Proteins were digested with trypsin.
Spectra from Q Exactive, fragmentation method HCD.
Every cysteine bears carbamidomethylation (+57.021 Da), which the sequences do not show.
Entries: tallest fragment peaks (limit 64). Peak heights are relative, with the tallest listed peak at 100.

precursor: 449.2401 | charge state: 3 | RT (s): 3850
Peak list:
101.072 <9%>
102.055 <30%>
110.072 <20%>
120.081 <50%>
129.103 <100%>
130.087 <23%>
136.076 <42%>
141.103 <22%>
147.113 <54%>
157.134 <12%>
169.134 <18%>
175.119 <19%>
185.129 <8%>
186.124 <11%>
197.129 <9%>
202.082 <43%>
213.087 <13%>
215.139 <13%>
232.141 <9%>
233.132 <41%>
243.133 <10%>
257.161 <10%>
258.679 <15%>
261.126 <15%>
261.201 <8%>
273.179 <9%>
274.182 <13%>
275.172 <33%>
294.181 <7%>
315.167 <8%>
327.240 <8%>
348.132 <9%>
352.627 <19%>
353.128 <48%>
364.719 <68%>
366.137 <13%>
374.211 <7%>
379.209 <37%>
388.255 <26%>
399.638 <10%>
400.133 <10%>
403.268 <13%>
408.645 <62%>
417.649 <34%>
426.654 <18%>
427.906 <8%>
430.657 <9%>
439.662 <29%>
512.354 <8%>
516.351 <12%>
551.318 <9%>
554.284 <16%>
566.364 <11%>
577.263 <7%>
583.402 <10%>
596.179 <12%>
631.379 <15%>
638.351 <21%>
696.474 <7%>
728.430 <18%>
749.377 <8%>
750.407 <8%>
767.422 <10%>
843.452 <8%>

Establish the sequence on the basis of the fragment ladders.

Precursor m/z 449.2401, charge 3+, neutral mass 1344.698 Da.

With water plus a proton (19.018) as the starting point, the y ladder from the C-terminus reads:
y1 147.113: +128.095 = K
y2 275.172: +128.059 = Q
y3 403.268: +128.096 = K
y4 516.351: +113.083 = L/I
y5 631.379: +115.028 = D
y6 728.430: +97.051 = P
y7 843.452: +115.022 = D
Delta mass, final y ion to intact peptide (MH+): 502.25 = a gap that this step does not resolve

From a start of one proton (1.007), the b ions read from the N-terminal end:
b2 261.126: +260.119 = a gap consistent with L/I + M(+15.99), or P + Y
b3 374.211: +113.085 = L/I

b 374.211 plus y 843.452 differs from the neutral mass plus two protons by 129.05 = E

From these steps alone: [260.119]LEDPDLKQK. Any L could be I.

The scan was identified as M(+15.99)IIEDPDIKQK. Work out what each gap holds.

260.119 = M(+15.99)I (calculated 260.119)
Whole peptide: calculated 1344.696 Da, measured 1344.698.

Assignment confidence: 99%
Fragment annotation: imm. Q 101.072 | imm. E 102.055 | y1-H2O 129.103 | y1-NH3 130.087 | y1 147.113 | b2-CH4SO 197.129 | a2 233.132 | y2-H2O 257.161 | y4++ 258.679 | b2 261.126 | y2 275.172 | y6++ 364.719 | b3 374.211 | y3 403.268 | precursor-CH4SO+++ 427.906 | y4 516.351 | b5-CH4SO 554.284 | y5 631.379 | y6 728.430 | y7 843.452